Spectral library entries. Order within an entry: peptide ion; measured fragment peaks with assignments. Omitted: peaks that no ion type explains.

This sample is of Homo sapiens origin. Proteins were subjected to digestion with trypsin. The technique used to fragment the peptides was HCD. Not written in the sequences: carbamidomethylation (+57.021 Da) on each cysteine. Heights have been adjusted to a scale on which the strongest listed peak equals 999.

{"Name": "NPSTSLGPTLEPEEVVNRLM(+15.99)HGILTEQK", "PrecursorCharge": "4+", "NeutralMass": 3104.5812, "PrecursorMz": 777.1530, "moz": [102.055,129.102,130.086,147.113,171.113,181.097,184.108,195.076,199.107,212.102,215.139,227.103,238.118,243.133,256.129,257.161,258.108,258.144,275.170,281.125,356.145,382.172,441.234,455.214,469.202,505.265,582.288,583.279,600.299,618.347,639.309,640.291,657.317,670.353,728.384,728.888,788.446,817.092,827.458,836.103,836.433,837.410,855.418,883.464,891.980,925.497,947.487,950.479,956.502,956.997,968.499,973.026,996.011,996.518,1005.028,1005.528,1037.543,1060.529,1069.554,1097.535,1126.081,1176.601,1177.102], "abundance": [106,58,18,46,40,37,33,63,99,112,34,83,44,70,44,45,18,46,80,36,85,37,54,44,49,58,88,57,69,59,32,57,90,404,34,43,71,47,84,30,85,186,123,18,112,39,17,35,71,92,34,276,46,75,669,999,34,51,138,64,46,18,30], "annotation": ["imm E","y1-18","y1-17","y1","int(LG)","int(PT-18)","a2","b2-17","int(PT)","b2","int(TL)","int(EP)","int(GPT-18)","int(LE)","int(GPT)","y2-18","int(EQ)","y2-17","y2","b3-18","int(EPE)","b4-18","int(PTLE)","int(PEEV)","b5-18","y4","b6-18","b6-17","b6","y5","b7-18","b7-17","b7","y17^3+","y12^2+","y12^2+ M+1","y7","y21^3+","y14^2+","y22^3+","y22^3+ M+1","b9-18","b9","y15-17^2+","y15^2+","y8","y16-18^2+","b10-18","y16^2+","y16^2+ M+1","b10","y17-64^2+","y17-18^2+","y17-17^2+","y17^2+","y17^2+ M+1","y18-64^2+","y18-18^2+","y18^2+","b11","y19^2+","y20^2+","y20^2+ M+1"]}
Confidence in the match: 0.98

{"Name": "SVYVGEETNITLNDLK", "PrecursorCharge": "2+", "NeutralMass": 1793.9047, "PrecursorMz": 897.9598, "moz": [102.055,129.102,130.087,136.076,147.113,157.097,159.112,187.108,197.129,213.087,215.139,230.077,231.097,235.144,260.196,263.138,286.140,316.113,320.160,350.171,375.221,421.245,431.223,444.210,449.244,489.265,602.350,703.400,723.380,746.340,816.476,930.514,1031.579,1092.531,1093.540,1160.612,1289.641,1290.644,1328.672,1329.654,1346.677,1445.752], "abundance": [30,99,37,999,160,21,326,365,28,29,40,26,32,439,140,155,25,25,29,655,77,32,31,34,27,211,155,387,28,30,75,106,210,32,41,175,100,106,46,34,748,172], "annotation": ["imm E","y1-18","y1-17","imm Y","y1","int(VG)","a2","b2","int(IT-18)","int(ET-18)","int(IT)","int(ND)","int(ET)","int(VY-28)","y2","int(VY)","int(VGE)","int(GEE)","int(YVG)","b3","y3","a4","b4-18","int(TLND)","b4","y4","y5","y6","y13^2+","b7-18","y7","y8","y9","b10","b10 M+1","y10","y11","y11 M+1","y12-18","y12-17","y12","y13"]}
Confidence in the match: 0.99